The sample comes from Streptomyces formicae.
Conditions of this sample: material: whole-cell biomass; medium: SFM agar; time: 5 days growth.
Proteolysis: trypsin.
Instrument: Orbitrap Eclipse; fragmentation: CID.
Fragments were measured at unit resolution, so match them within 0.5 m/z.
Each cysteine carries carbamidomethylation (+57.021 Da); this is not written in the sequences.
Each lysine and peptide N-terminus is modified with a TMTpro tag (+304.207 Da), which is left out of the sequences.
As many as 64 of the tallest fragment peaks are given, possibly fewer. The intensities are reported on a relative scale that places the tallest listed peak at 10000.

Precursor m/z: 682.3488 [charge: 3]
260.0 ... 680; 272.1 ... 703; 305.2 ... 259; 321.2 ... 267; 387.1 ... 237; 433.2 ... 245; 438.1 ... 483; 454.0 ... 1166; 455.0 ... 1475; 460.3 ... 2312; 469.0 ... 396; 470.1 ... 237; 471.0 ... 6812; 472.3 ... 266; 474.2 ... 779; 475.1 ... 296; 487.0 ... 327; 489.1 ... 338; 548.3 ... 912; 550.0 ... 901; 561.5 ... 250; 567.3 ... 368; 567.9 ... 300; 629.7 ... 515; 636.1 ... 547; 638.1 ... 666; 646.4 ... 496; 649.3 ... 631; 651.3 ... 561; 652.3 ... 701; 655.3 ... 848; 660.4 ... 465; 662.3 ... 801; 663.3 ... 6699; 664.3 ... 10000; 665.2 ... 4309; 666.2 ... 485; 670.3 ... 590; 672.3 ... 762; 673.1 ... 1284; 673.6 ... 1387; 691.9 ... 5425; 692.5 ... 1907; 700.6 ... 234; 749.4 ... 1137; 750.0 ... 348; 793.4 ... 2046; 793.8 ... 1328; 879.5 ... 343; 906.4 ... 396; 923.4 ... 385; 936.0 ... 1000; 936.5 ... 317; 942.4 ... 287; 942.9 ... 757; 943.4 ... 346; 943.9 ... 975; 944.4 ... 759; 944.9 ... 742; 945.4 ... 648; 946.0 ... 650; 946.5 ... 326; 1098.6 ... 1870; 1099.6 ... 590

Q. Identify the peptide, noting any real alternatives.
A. QDDQRPPAGNSDTAIR (prob. 99%)

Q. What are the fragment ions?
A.
  433.2 b1
  460.3 y4
  474.2 b5++
  548.3 b2
  550.0 y11++
  662.3 y6
  663.3 b3
  691.9 y13++
  692.5 b10++
  749.4 y14++
  793.4 b12++
  879.5 b14++
  936.0 b15++
  1098.6 y11
  1099.6 y11 13C